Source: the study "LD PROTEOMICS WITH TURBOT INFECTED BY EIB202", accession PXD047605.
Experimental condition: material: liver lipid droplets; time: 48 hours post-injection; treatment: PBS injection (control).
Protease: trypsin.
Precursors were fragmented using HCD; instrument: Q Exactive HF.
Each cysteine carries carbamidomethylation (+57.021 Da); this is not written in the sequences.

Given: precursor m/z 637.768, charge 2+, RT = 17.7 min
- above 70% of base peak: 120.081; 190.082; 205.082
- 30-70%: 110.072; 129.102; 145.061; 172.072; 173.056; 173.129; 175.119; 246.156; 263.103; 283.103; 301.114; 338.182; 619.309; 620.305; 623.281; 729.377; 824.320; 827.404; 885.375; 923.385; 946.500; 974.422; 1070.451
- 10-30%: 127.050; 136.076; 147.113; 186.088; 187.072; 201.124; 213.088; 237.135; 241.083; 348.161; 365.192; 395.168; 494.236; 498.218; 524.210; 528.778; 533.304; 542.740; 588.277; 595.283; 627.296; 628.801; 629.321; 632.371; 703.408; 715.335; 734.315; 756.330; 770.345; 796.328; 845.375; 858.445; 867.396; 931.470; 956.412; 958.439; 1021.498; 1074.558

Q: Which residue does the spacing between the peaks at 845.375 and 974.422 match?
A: The gap comes to 129.047. The residue that fits is glutamate (E), residue mass 129.043.

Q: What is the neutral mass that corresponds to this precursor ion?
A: Neutral mass = 2 × (m/z − 1.00728) = 1273.521 Da.

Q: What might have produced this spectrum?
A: DGQEEQHVFDA - 0.99

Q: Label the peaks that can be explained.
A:
- 205.082: y2
- 588.277: y5
- 845.375: y7
- 974.422: y8
- 173.056: b2
- 301.114: b3
- 824.320: b7
- 923.385: b8
- 1070.451: b9
- 187.072: y2-H2O
- 956.412: y8-H2O
- 542.740: y9-H2O^2
- 283.103: b3-H2O
- 145.061: a2
- 365.192: int. QHV
- 395.168: int. EQH
- 494.236: int. EQHV
- 524.210: int. EEQH
- 110.072: immonium H
- 120.081: immonium F

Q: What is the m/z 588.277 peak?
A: m/z 588.277 is y5: the last 5 residues (HVFDA), charge 1+.

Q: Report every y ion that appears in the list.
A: y2, y5, y7 and y8.

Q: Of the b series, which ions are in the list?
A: b2, b3, b7, b8 and b9.